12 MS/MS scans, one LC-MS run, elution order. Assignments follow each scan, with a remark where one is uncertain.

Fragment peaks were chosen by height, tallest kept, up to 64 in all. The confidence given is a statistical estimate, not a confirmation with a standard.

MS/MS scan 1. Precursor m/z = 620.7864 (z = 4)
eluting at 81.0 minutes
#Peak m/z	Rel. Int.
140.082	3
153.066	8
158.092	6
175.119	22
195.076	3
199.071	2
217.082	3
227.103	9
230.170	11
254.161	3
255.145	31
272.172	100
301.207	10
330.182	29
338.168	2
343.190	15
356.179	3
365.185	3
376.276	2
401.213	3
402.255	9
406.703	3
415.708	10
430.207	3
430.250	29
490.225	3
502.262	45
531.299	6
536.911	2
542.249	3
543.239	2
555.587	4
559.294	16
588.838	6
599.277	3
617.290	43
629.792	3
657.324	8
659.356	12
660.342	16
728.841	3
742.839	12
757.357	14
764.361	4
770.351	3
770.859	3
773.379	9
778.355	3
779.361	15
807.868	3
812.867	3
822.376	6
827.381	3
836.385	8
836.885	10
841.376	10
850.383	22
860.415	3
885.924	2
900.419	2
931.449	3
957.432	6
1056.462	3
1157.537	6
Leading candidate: (+229.16)-AEEM(+15.99)DTEDRPEASGVDTEPR with an M+1 precursor [0.99]
What each peak is:
ion	m/z
y2	272.172
y4	502.262
y5	617.290
y2-NH3	255.145
b2	430.250
y1	175.119
b3	559.294
y14++	779.361
b5-CH4SO	757.357
tag ion	230.170
b1	301.207
y7	773.379
int PE	227.103
a2	402.255
y12++	657.324
y11	1157.537
a3	531.299
y1-NH3	158.092
int DT	217.082
y9	931.449
y14-H2O++ 13C	770.859
y2-H2O	254.161
y3	401.213
y14-H2O++	770.351
y5-H2O	599.277
y8	860.415
int DT-H2O	199.071

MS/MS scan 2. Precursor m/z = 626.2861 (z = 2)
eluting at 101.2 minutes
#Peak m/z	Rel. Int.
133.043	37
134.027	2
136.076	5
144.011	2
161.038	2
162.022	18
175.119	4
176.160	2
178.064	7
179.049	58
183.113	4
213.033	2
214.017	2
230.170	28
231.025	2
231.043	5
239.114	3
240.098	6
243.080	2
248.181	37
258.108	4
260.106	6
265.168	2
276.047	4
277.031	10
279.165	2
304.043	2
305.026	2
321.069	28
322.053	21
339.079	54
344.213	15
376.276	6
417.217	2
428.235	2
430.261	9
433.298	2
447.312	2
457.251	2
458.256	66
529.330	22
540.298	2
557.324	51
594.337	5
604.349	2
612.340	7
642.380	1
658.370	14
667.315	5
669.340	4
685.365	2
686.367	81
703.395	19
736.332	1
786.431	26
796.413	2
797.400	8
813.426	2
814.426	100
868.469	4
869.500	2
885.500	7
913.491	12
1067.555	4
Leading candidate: (+229.16)-NNVEQVC(+57.02)C(+57.02) [0.99]
What each peak is:
ion	m/z
b5	814.426
b4	686.367
b2	458.256
y1	179.049
y2	339.079
b3	557.324
C(cam) immonium	133.043
tag ion	230.170
y2-H2O	321.069
a5	786.431
a3	529.330
b1	344.213
a4	658.370
b6	913.491
a2	430.261
b5-NH3	797.400
a6	885.500
int VC(+57.02)	260.106
int EQ-H2O	240.098
int EQ	258.108
b4-NH3	669.340
b5-H2O	796.413
b3-NH3	540.298
y1-H2O	161.038

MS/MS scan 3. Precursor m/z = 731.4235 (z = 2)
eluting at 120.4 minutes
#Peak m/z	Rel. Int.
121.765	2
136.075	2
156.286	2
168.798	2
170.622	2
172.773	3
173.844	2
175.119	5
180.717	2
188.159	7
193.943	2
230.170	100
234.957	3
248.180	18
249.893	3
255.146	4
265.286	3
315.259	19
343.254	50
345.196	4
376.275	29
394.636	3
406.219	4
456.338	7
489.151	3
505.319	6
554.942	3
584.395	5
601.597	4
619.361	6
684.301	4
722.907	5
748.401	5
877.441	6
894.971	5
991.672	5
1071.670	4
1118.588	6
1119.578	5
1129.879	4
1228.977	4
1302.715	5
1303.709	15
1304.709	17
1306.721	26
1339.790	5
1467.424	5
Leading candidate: (+229.16)-LLQEENEK(+229.16) with an M+1 precursor [0.99]
What each peak is:
ion	m/z
tag ion	230.170
b1	343.254
y1	376.275
a1	315.259
b2	456.338
y3	619.361
y2	505.319
y7	1118.588
y5	877.441
y4	748.401
b3	584.395

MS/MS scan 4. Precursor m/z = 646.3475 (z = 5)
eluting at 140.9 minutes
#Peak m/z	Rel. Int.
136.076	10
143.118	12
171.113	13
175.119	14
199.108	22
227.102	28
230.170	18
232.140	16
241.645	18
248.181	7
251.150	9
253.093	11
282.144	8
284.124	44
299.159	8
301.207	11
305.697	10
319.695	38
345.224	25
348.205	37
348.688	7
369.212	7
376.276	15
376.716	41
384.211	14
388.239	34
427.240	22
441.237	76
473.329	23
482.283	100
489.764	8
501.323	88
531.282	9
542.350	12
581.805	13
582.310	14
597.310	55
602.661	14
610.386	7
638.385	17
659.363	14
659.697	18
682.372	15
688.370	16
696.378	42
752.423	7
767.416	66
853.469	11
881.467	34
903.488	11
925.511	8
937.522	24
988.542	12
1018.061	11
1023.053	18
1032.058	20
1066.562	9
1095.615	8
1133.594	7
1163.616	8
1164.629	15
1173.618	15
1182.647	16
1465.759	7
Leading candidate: (+229.16)-ASLHGGEPTTIIRQDLGSPEGIAVDHLGR with an M+2 precursor [0.99]
What each peak is:
ion	m/z
y4	482.283
b3	501.323
b7++	441.237
y7	767.416
y5	597.310
int GEP	284.124
y6	696.378
b6++	376.716
b4++	319.695
b5++	348.205
b7	881.467
b2	388.239
int EP	227.102
y3	345.224
y9	937.522
a3	473.329
int PT	199.108
b18++	1032.058
y4++	241.645
b17+++ 13C	659.697
b18-H2O++	1023.053
tag ion	230.170
b4	638.385
b18+++	688.370
y2	232.140
y11 13C	1164.629
b21++	1173.618
b15+++	602.661
y7++	384.211
y11++	582.310
b17+++	659.363
y1	175.119
int LG	171.113
b10-H2O++	581.805
int LG-CO	143.118
b17++	988.542
int DH	253.093
b15++	903.488
b1	301.207
a7	853.469
b9-H2O++	531.282
y10	1066.562
int LH	251.150
y11	1163.616
b8++	489.764
y5++	299.159
a4	610.386
b6	752.423

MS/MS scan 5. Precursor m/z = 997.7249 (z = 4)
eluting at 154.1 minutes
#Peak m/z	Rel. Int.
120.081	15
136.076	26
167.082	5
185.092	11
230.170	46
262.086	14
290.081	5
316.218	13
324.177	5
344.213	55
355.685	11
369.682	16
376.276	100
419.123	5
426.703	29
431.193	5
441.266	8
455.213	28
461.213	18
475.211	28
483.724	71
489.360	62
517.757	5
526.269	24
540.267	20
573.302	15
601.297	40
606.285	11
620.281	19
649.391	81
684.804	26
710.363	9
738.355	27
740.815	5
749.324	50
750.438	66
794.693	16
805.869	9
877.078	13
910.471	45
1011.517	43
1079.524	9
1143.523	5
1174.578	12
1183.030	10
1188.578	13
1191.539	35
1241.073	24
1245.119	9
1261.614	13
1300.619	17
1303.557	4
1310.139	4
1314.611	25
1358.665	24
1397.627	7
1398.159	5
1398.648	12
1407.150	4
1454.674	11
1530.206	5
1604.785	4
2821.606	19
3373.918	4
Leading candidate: (+229.16)-NPC(+57.02)HNGGLC(+57.02)EEISQEVRGDVFPSYTC(+57.02)TC(+57.02)LK(+229.16) with an M+2 precursor [0.99]
What each peak is:
ion	m/z
y1	376.276
y3	649.391
b7++	483.724
y4	750.438
y2	489.360
b1	344.213
b11++	749.324
tag ion	230.170
y5	910.471
y6	1011.517
b3	601.297
b19++	1191.539
b5++	426.703
b7-NH3++	475.211
b6++	455.213
b4	738.355
b10++	684.804
Y immonium	136.076
b21++	1314.611
y9	1358.665
b20++	1241.073
b8++	540.267
b9++	620.281
b19+++	794.693
b4++	369.682
F immonium	120.081
a3	573.302
int TC(+57.02)	262.086
y18++	1188.578
a1	316.218
y8	1261.614
y7	1174.578
int PS	185.092
b19-NH3++	1183.030
a4	710.363
y19++	1245.119
b12++	805.869
b8	1079.524
b2	441.266
int C(+57.02)EE	419.123
b25-NH3++	1530.206
b11-NH3++	740.815
int C(+57.02)E	290.081
int PS-H2O	167.082

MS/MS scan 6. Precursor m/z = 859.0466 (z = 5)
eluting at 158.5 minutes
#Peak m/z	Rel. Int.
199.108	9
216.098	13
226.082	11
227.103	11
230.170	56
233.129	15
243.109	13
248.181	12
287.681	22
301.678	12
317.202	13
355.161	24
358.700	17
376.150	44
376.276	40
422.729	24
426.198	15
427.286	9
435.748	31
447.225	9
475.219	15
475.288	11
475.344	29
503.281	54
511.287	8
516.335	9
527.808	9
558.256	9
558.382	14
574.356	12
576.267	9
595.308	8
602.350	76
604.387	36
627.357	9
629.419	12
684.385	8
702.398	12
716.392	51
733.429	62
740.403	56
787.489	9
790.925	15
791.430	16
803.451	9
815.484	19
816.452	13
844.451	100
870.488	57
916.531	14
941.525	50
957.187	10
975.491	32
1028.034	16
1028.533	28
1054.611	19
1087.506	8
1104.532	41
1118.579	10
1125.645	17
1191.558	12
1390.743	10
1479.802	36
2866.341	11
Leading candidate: (+229.16)-SWVNQMESQTGEASK(+229.16)LPYDVTPEQALAHEEVK(+229.16) with an M+2 precursor [0.95]
What each peak is:
ion	m/z
b5	844.451
b3	602.350
y4	733.429
y5	870.488
y11++	740.403
tag ion	230.170
b2	503.281
b4	716.392
y6	941.525
int PYD	376.150
b7	1104.532
y1	376.276
y3	604.387
y11	1479.802
b6	975.491
y5++	435.748
y2	475.344
y16++ 13C	1028.533
int PEQ	355.161
y7	1054.611
y8	1125.645
y12++ 13C	791.430
y16++	1028.034
int PYDV	475.219
int PEQA	426.198
y12++	790.925
int SK(+229.16)L	558.382
int NQ	243.109
b1	317.202
a5	816.452
int SQ	216.098
int ASK(+229.16)L	629.419
b8	1191.558
a3	574.356
a2	475.288
int PE	227.103
y22+++	957.187
y9++	627.357
y7++	527.808
int TP	199.108
int PYDVT	576.267
int ASK(+229.16)	516.335
b7-NH3	1087.506

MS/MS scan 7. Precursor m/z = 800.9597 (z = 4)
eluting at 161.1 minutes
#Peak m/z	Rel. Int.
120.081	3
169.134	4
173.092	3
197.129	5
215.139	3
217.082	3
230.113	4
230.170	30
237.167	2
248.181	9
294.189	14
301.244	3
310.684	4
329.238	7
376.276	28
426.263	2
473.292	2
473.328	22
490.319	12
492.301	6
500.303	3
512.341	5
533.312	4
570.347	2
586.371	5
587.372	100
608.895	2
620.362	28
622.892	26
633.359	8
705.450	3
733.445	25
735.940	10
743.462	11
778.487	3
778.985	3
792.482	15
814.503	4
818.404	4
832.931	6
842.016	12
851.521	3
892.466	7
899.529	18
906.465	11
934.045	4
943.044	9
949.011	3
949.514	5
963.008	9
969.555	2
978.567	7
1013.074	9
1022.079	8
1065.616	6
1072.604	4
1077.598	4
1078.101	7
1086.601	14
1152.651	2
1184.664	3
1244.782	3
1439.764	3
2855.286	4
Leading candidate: (+229.16)-VYQIPGK(+229.16)PEIVDSASELTAGVPNK(+229.16) with an M+1 precursor [0.99]
What each peak is:
ion	m/z
y3	587.372
tag ion	230.170
b3	620.362
y1	376.276
b7++	622.892
b4	733.445
b12++	899.529
b10++	792.482
b16++	1086.601
y3++	294.189
b11++	842.016
y2	490.319
y5	743.462
b9++	735.940
b15-H2O++	1013.074
b13++	943.044
b15++	1022.079
b14++	978.567
b1	329.238
b16-H2O++ 13C	1078.101
b2	492.301
int PGK(+229.16)	512.341
int VP	197.129
int VP-CO	169.134
b13-H2O++	934.045
y6	814.503
b16-H2O++	1077.598
int TAG	230.113
a1	301.244
int SE	217.082
a4	705.450
int PGK(+229.16)PEI	851.521
int TA	173.092
b18-H2O++	1184.664
int LT	215.139
b7	1244.782
b14-H2O++	969.555
y2-NH3	473.292
y3-NH3	570.347

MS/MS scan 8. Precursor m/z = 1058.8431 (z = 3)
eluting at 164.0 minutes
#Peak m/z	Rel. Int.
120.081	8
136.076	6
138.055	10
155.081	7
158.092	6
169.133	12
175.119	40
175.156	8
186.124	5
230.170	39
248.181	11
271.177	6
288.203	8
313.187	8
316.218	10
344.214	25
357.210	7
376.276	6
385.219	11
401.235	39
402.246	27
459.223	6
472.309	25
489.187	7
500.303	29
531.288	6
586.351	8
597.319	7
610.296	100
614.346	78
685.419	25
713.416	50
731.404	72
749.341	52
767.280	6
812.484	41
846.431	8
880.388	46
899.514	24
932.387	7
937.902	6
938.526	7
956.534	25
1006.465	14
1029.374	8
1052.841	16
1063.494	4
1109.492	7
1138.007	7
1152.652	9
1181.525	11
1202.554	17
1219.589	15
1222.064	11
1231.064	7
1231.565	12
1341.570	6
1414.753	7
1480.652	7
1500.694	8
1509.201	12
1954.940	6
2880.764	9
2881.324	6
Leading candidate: (+229.16)-NGVNVVSGPVFDFDYDGRC(+57.02)DSLENLR with an M+1 precursor [0.99]
What each peak is:
ion	m/z
y10++	610.296
b4	614.346
y6	731.404
y12++	749.341
b5	713.416
y14++	880.388
b6	812.484
y1	175.119
b2	401.235
tag ion	230.170
b3	500.303
y3	402.246
a3	472.309
b8	956.534
b1	344.214
a5	685.419
b7	899.514
y10-NH3	1202.554
precursor-NH3+++	1052.841
y10	1219.589
y8	1006.465
y21++ 13C	1231.565
y20++	1181.525
y3-NH3	385.219
b20++	1222.064
a1	316.218
b10	1152.652
int VNV	313.187
F immonium	120.081
y7	846.431
y2	288.203
a4	586.351
int GP	155.081
y21++	1231.064
b4-NH3	597.319
y12-NH3	1480.652
b8-H2O	938.526
y18++	1109.492
int DGRC(+57.02)	489.187
y19++	1138.007
b12	1414.753
y15++	937.902
Y immonium	136.076
y2-NH3	271.177
int PVFD	459.223
y1-NH3	158.092
y4	531.288
b16	1954.940

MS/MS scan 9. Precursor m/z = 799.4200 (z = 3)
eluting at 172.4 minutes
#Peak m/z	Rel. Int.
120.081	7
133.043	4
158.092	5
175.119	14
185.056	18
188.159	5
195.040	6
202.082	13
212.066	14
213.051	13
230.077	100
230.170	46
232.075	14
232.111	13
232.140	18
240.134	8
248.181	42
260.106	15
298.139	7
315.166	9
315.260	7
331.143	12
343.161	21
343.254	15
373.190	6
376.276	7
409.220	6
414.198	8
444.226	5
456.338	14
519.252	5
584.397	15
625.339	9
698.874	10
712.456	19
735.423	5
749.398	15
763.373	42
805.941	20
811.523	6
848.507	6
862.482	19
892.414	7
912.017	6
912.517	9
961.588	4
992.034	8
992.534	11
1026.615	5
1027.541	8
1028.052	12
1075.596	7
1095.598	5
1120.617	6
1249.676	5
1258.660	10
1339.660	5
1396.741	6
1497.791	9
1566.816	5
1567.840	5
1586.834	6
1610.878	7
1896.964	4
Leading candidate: DNIAC(+57.02)VILTFK(+229.16)EPFGTEGR [0.99]
What each peak is:
ion	m/z
b2	230.077
tag ion	230.170
y7	763.373
b3	343.161
y12++	805.941
y13++	862.482
y2	232.140
y11++	749.398
int C(+57.02)V	260.106
int AC(+57.02)	232.075
y1	175.119
b2-H2O	212.066
b2-NH3	213.051
a2	202.082
int C(+57.02)V-CO	232.111
int AC(+57.02)V	331.143
y15++ 13C	992.534
y10++	698.874
y11	1497.791
y14++ 13C	912.517
a3	315.166
y9++	625.339
y16++	1027.541
y15++	992.034
b4	414.198
F immonium	120.081
y8	892.414
y12	1610.878
y14++	912.017
int C(+57.02)VI	373.190
y10	1396.741
int IAC(+57.02)V	444.226
int TFK(+229.16)E	735.423
y1-NH3	158.092
y9	1249.676
y5	519.252
C(cam) immonium	133.043

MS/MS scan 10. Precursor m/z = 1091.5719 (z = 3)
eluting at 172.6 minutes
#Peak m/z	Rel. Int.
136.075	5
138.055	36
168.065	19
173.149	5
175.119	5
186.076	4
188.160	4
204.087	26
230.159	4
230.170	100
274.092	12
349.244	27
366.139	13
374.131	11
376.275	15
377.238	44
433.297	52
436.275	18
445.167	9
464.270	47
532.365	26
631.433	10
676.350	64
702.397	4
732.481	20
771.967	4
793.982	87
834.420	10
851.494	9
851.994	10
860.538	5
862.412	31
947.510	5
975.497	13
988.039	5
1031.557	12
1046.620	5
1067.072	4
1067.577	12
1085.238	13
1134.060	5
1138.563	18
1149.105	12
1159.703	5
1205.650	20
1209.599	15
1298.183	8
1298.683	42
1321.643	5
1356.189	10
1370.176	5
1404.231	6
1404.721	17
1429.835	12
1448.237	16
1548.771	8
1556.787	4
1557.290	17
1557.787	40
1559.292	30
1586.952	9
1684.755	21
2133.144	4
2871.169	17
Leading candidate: (+229.16)-FSPDGELYASGSEDGTLRLWQTVVGK(+229.16) with an M+2 precursor [0.99]
What each peak is:
ion	m/z
tag ion	230.170
y12++	793.982
b4	676.350
y2	433.297
b2	464.270
b1	377.238
y22++ 13C	1298.683
b6	862.412
a1	349.244
y3	532.365
b14	1684.755
y5	732.481
b8	1138.563
a2	436.275
y24++ 13C	1404.721
y1	376.275
b9	1209.599
precursor-NH3+++	1085.238
b7	975.497
y17++	1031.557
y18++ 13C	1067.577
y13++ 13C	851.994
y4	631.433
a6	834.420
y13++	851.494
y12	1586.952
y22++	1298.183
y24++	1404.231
y16++	988.039
y8	1159.703
y7	1046.620
y6	860.538
Y immonium	136.075
b23++	1370.176
y18	2133.144
y18++	1067.072

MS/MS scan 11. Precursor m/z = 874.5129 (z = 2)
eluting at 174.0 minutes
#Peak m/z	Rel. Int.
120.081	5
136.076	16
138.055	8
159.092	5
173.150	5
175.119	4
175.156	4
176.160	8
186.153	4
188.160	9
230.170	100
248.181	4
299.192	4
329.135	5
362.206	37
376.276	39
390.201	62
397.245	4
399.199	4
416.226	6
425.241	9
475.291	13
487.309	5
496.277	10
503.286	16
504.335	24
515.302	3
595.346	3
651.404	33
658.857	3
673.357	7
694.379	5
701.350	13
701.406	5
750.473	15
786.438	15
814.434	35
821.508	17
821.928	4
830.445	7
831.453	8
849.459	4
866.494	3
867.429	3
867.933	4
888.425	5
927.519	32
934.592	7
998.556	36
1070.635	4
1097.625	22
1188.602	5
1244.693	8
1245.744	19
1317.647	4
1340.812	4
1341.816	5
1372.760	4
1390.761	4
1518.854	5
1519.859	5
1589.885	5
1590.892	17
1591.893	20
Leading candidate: (+229.16)-C(+57.02)IE(-18.01)SLIAVFQK(+229.16) [0.45]; else (+229.16)-C(+57.02)IES(-18.01)LIAVFQK(+229.16) [0.40]
The peaks do not settle the modification site.
What each peak is for the first candidate:
ion	m/z
tag ion	230.170
b1	390.201
y1	376.276
a1	362.206
b7	998.556
b5	814.434
y3	651.404
b6	927.519
y2	504.335
b8	1097.625
y9	1245.744
y5	821.508
b2	503.286
a5	786.438
y4	750.473
b4	701.350
a2	475.291
int IE(-18.01)SL	425.241
b9	1244.693
y6	934.592
a4	673.357
F immonium	120.081
y2-NH3	487.309
y10-H2O 13C	1341.816
b10	1372.760
y10-H2O	1340.812

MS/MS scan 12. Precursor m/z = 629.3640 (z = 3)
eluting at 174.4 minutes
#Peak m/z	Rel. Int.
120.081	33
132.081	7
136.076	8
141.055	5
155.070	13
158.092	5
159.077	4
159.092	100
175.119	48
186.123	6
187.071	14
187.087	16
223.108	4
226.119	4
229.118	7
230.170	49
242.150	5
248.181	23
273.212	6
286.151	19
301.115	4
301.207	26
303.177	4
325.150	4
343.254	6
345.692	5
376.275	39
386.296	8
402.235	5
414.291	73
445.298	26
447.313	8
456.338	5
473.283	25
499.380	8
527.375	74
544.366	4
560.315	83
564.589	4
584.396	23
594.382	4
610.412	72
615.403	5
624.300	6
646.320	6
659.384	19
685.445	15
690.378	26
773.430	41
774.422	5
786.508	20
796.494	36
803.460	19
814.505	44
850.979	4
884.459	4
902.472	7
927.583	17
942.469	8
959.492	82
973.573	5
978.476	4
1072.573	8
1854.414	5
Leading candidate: (+229.16)-ALITWIGENVSGLQR [0.99]
What each peak is:
ion	m/z
W immonium	159.092
y5	560.315
y9	959.492
b3	527.375
b2	414.291
b4-H2O	610.412
tag ion	230.170
y1	175.119
b5	814.505
y7	773.430
b5-H2O	796.494
b1	301.207
y4	473.283
a5	786.508
y2-NH3	286.151
y6	659.384
b6	927.583
int GE	187.071
a3	499.380
y10	1072.573
a2	386.296
y9-NH3	942.469
y8	902.472
a1	273.212
y1-NH3	158.092
int LQ	242.150
y8-H2O	884.459
y2	303.177
int GE-CO	159.077
int GEN	301.115

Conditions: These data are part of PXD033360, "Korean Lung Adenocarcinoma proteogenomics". Material from Homo sapiens was analysed. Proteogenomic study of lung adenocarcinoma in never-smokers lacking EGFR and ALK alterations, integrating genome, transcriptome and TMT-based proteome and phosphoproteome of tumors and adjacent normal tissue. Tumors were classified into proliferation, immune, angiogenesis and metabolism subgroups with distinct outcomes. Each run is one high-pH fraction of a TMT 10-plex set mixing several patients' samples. Sample conditions: material: lung tissue; clinical group: never-smoker lung adenocarcinoma without EGFR or ALK alteration; extract: tryptic peptides, high-pH reversed-phase fraction, global proteome; fraction: 9. Proteolysis was carried out with trypsin. Fragmentation was carried out by HCD, with Q Exactive as the instrument.